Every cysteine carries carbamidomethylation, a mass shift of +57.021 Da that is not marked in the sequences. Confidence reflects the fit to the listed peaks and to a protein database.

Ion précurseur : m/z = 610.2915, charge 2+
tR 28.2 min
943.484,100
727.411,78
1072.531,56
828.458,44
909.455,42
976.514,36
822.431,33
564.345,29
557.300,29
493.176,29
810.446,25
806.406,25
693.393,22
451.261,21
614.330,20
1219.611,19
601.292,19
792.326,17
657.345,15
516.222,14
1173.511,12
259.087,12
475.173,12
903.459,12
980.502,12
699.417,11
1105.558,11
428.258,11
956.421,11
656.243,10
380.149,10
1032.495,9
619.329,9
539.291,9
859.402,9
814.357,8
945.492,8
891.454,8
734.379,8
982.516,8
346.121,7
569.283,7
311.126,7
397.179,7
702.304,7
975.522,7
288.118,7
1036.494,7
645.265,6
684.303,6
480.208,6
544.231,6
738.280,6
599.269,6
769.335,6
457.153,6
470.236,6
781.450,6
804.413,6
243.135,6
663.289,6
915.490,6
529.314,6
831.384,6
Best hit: KLWEGLTDEE
Probability: 99%
Explained intensity: 48%; Bonds covered: 7 of 9; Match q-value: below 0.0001; Protein match: Mitochondrial import inner membrane translocase subunit TIM54 (PDIGIT_LOCUS1197, A0A9W4XDX6); Organism: Periconia digitata; Observed mass: 1218.568 Da
Marked peaks:
493.18,y4
663.29,y6
792.33,y7
428.26,b3
557.30,b4
614.33,b5
727.41,b6
828.46,b7
943.48,b8
1072.53,b9
475.17,y4-H2O
645.27,y6-H2O
539.29,b4-H2O
810.45,b7-H2O
529.31,a4
699.42,a6
915.49,a8
601.29,precursor-H2O^2
346.12,internal TDE

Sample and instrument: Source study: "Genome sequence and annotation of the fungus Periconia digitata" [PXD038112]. The material is from Periconia digitata. The sample: strain: Y3 (CNCM I-4278); material: mycelium. For digestion, trypsin was used. MS used: timsTOF Pro.